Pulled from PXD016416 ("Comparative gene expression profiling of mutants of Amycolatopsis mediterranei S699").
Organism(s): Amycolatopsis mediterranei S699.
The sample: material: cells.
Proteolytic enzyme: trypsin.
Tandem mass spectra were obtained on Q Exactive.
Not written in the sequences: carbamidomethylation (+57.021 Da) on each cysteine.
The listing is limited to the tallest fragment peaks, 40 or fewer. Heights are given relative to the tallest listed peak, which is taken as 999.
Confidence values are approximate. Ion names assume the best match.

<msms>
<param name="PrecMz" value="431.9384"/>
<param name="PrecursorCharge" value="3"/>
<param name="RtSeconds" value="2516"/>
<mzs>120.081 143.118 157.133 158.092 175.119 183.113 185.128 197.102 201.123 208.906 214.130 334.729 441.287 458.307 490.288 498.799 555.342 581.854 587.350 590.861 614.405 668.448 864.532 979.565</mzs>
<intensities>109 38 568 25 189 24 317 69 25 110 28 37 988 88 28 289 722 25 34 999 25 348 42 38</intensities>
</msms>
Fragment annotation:
m/z 175.12: y1
m/z 458.31: y4
m/z 668.45: y6
m/z 334.73: y6^2
m/z 441.29: y8^2
m/z 498.80: y9^2
m/z 555.34: y10^2
m/z 590.86: y11^2
m/z 185.13: b2
m/z 158.09: y1-NH3
m/z 214.13: y2-H2O
m/z 864.53: y8-NH3
m/z 979.57: y9-NH3
m/z 490.29: y9-NH3^2
m/z 581.85: y11-H2O^2
m/z 157.13: a2
Peptide: IALDGRPILIGR
Probability: 99%
Formula: C58H104N18O15 | Calculated mass: 1292.7929 Da | Protein match: FHA domain-containing protein (RAM_00280, A0A9R0NQ45) | Protein's organism: Amycolatopsis mediterranei | Neutral mass: 1292.793 Da | Order taken from the database: G5-R6, P7-I8, L9-G11